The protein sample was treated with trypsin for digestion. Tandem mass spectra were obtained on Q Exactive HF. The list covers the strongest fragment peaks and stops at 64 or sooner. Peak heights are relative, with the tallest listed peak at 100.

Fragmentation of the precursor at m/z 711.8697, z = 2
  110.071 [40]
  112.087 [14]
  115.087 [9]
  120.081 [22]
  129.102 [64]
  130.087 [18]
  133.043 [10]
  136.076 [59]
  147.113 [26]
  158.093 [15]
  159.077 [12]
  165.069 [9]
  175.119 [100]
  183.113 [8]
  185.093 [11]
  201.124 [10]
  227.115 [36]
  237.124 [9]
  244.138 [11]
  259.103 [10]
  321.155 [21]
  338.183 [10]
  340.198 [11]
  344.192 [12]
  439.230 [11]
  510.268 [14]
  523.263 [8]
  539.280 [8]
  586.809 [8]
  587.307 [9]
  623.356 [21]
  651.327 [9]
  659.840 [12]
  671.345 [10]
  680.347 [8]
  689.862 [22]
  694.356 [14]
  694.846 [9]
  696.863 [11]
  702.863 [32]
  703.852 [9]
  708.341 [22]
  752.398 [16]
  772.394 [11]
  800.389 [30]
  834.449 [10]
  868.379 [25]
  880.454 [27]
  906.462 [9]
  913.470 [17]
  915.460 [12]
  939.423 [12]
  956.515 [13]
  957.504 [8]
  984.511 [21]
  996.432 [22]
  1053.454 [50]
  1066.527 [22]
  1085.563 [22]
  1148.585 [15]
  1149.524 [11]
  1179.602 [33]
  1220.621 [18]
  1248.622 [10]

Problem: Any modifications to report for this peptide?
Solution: Yes, carbamidomethylation on E4.

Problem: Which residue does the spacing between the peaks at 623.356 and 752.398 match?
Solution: A residue mass of 129.043, that of glutamate (E), matches the observed gap of 129.042.

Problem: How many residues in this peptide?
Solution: It has 11 residues.

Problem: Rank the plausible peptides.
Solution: SRLE(+57.02)QEIATYR, probable, 90%

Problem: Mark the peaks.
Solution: 112.087 Imm-R-NH3 | 136.076 Imm-Y | 158.093 y(1)-NH3 | 175.119 y(1) | 227.115 b(2)-NH3 | 244.138 b(2) | 321.155 y(2)-NH3 | 338.183 y(2) | 340.198 b(3)-NH3 | 439.230 y(3) | 510.268 y(4) | 623.356 y(5) | 659.840 y(10)-NH3²⁺ | 671.345 b(5) | 702.863 parent-H2O²⁺ | 752.398 y(6) | 772.394 a(6) | 800.389 b(6) | 880.454 y(7) | 913.470 b(7) | 956.515 a(8) | 984.511 b(8) | 1066.527 y(8) | 1085.563 b(9) | 1179.602 y(9) | 1220.621 a(10) | 1248.622 b(10)

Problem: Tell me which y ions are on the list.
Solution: y1, y2, y3, y4, y5, y6, y7, y8 and y9.

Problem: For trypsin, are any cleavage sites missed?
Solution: 1 missed: after R2.

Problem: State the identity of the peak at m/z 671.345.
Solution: The ion observed at m/z 671.345 is b(5). It represents the first 5 residues (SRLEQ), charge 1+.